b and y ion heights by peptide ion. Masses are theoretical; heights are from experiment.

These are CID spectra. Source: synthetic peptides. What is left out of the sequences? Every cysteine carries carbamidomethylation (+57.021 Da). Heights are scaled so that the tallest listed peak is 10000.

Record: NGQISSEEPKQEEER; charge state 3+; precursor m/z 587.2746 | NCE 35
730.847(10000) (y12²⁺)
674.305(9829) (y11²⁺)
630.789(1840) (y10²⁺)
794.876(1718) (y13²⁺)
300.130(1396) (b3)
458.230(1204) (y7²⁺)
413.214(868) (b4)
823.387(657) (y14²⁺)
522.751(442) (y8²⁺)
304.162(283) (y2)
728.831(193) (b13²⁺)
172.072(189) (b2)
500.246(171) (b5)
845.364(96) (b8)
690.305(75) (y5)
562.247(74) (y4)
716.321(65) (b7)
1044.496(64) (y8)
915.453(59) (y7)
175.119(55) (y1)
793.352(47) (b14²⁺)
664.310(44) (b12²⁺)
535.759(29) (b10²⁺)
433.204(29) (y3)
409.704(18) (y6²⁺)
599.789(17) (b11²⁺)
217.106(12) (y3²⁺)
1173.538(10) (y9)
587.273(10) (y9²⁺)
587.278(10) (b6)
818.400(10) (y6)
281.627(5) (y4²⁺)
1070.511(4) (b10)

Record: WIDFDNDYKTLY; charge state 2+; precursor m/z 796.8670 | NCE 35
1293.563(10000) (y10)
706.330(8071) (b11²⁺)
649.788(7432) (b10²⁺)
1298.569(5010) (b10)
1197.521(3550) (b9)
687.371(2988) (y5)
1178.536(2917) (y9)
906.363(2751) (b7)
524.308(2712) (y4)
1411.653(2622) (b11)
1031.468(2607) (y8)
1069.426(2551) (b8)
300.171(2479) (b2)
916.441(2471) (y7)
677.293(2174) (b5)
415.198(2008) (b3)
295.165(999) (y2)
599.264(909) (b9²⁺)
562.266(812) (b4)
396.213(497) (y3)
1406.647(400) (y11)
647.285(340) (y10²⁺)
589.772(297) (y9²⁺)
703.827(123) (y11²⁺)
516.238(109) (y8²⁺)
802.398(96) (y6)

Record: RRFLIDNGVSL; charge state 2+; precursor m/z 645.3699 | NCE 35
401.240(10000) (b6²⁺)
801.473(2445) (b6)
579.823(964) (b10²⁺)
536.307(818) (b9²⁺)
486.772(459) (b8²⁺)
489.267(454) (y5)
343.727(286) (b5²⁺)
686.446(247) (b5)
573.362(165) (b4)
458.262(145) (b7²⁺)
313.210(124) (b2)
219.134(122) (y2)
604.294(87) (y6)
318.202(70) (y3)
375.224(58) (y4)
977.530(41) (y9)
460.278(33) (b3)
915.516(28) (b7)
972.537(28) (b8)
1071.606(27) (b9)
830.462(27) (y8)
717.378(20) (y7)
1133.631(15) (y10)
1158.638(9) (b10)

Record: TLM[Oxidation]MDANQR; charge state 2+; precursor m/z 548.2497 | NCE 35
441.184(10000) (y7²⁺)
881.360(4568) (y7)
734.325(3770) (y6)
603.284(1982) (y5)
488.258(1151) (y4)
417.220(1061) (y3)
362.174(755) (b3)
215.139(655) (b2)
497.726(637) (y8²⁺)
608.242(567) (b5)
921.380(458) (b8)
493.215(446) (b4)
175.119(417) (y1)
679.279(414) (b6)
303.178(373) (y2)
793.322(179) (b7)
994.444(15) (y8)
302.146(8) (y5²⁺)

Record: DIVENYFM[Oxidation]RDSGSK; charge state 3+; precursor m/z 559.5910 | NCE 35
724.827(10000) (y12²⁺)
675.293(2408) (y11²⁺)
229.118(814) (b2)
610.772(614) (y10²⁺)
328.187(209) (b3)
472.219(209) (y8²⁺)
553.750(145) (y9²⁺)
457.229(93) (b4)
693.803(63) (b11²⁺)
378.198(60) (y4)
650.287(55) (b10²⁺)
493.225(42) (y5)
325.167(38) (y6²⁺)
398.685(33) (y7²⁺)
781.369(27) (y13²⁺)
734.336(24) (b6)
765.830(22) (b13²⁺)
796.362(22) (y7)
571.272(17) (b5)
722.314(14) (b12²⁺)
291.166(11) (y3)
247.116(8) (y5²⁺)
881.404(8) (b7)
649.326(8) (y6)
943.430(6) (y8)
234.145(4) (y2)
592.774(2) (b9²⁺)

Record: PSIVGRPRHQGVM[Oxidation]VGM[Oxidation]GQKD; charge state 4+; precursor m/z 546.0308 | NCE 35
477.926(10000) (b13³⁺)
666.344(6514) (y18³⁺)
716.385(3630) (b13²⁺)
642.868(3027) (b12²⁺)
428.914(2881) (b12³⁺)
651.277(2700) (y6)
510.949(2620) (b14³⁺)
750.345(2172) (y7)
594.255(1851) (y5)
794.430(1616) (b15²⁺)
447.220(1379) (y4)
524.585(1317) (y14³⁺)
683.360(1281) (b19³⁺)
765.920(1248) (b14²⁺)
595.626(1152) (y16³⁺)
640.661(1136) (b18³⁺)
597.975(1083) (b17³⁺)
897.380(786) (y8)
527.239(715) (y10²⁺)
449.194(667) (y8²⁺)
492.234(611) (y13³⁺)
262.140(580) (y2)
593.334(554) (b11²⁺)
576.619(532) (y15³⁺)
185.092(425) (b2)
395.892(395) (b11³⁺)
786.375(361) (y14²⁺)
960.488(357) (b18²⁺)
440.201(325) (y12³⁺)
375.676(325) (y7²⁺)
896.459(324) (b17²⁺)
297.631(312) (y5²⁺)
500.794(309) (b9²⁺)
659.798(297) (y12²⁺)
326.142(289) (y6²⁺)
610.367(274) (b6)
564.823(246) (b10²⁺)
305.687(227) (b6²⁺)
298.176(204) (b3)
498.728(199) (y9²⁺)
432.264(196) (b8²⁺)
397.245(182) (b4)
591.268(180) (y11²⁺)
867.948(180) (b16²⁺)
390.198(136) (y3)
334.198(121) (b9³⁺)
864.425(111) (y15²⁺)
454.266(109) (b5)
376.884(76) (b10³⁺)
354.214(36) (b7²⁺)
863.521(36) (b8)
224.114(28) (y4²⁺)
288.512(26) (b8³⁺)
1053.470(22) (y10)
942.470(10) (y17²⁺)
996.449(9) (y9)
1042.528(8) (y19²⁺)
1000.580(6) (b9)
999.012(4) (y18²⁺)
1181.529(4) (y11)

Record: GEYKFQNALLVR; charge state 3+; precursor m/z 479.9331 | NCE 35
626.364(10000) (y10²⁺)
500.355(7637) (y4)
387.271(6387) (y3)
469.722(1733) (b8²⁺)
274.187(1399) (y2)
187.071(1396) (b2)
571.393(1103) (y5)
582.806(989) (b10²⁺)
544.832(946) (y9²⁺)
434.203(936) (b7²⁺)
377.182(750) (b6²⁺)
685.436(684) (y6)
938.437(634) (b8)
753.357(586) (b6)
250.681(554) (y4²⁺)
350.135(325) (b3)
867.400(238) (b7)
632.340(210) (b11²⁺)
175.119(170) (y1)
407.251(139) (y7²⁺)
286.200(134) (y5²⁺)
1051.521(81) (b9)
194.139(62) (y3²⁺)
960.562(34) (y8)
239.618(33) (b4²⁺)
813.494(32) (y7)
480.785(11) (y8²⁺)
313.153(7) (b5²⁺)
478.230(4) (b4)

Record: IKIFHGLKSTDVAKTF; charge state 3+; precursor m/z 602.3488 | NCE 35
782.430(10000) (y14²⁺)
769.956(7349) (b14²⁺)
583.824(1543) (y11²⁺)
620.856(1296) (b11²⁺)
705.909(1263) (b13²⁺)
725.888(1079) (y13²⁺)
565.334(796) (y5)
469.303(690) (b8²⁺)
868.441(669) (y8)
696.419(655) (b6)
652.354(647) (y12²⁺)
267.134(627) (y2)
242.186(614) (b2)
670.390(608) (b12²⁺)
809.503(578) (b7)
639.398(562) (b5)
781.409(521) (y7)
680.361(458) (y6)
846.478(457) (y15²⁺)
498.772(435) (y9²⁺)
355.270(418) (b3)
502.339(390) (b4)
563.343(364) (b10²⁺)
466.266(339) (y4)
395.229(314) (y3)
555.314(299) (y10²⁺)
512.819(269) (b9²⁺)
937.598(250) (b8)
405.255(182) (b7²⁺)
996.536(107) (y9)
1166.642(83) (y11)
1410.810(79) (b13)
1339.773(76) (b12)
1240.705(65) (b11)
391.208(58) (y7²⁺)
348.713(39) (b6²⁺)
198.118(38) (y3²⁺)
283.171(29) (y5²⁺)
1109.620(27) (y10)
1024.630(24) (b9)
1125.678(24) (b10)
340.684(23) (y6²⁺)
1303.700(19) (y12)
178.139(7) (b3²⁺)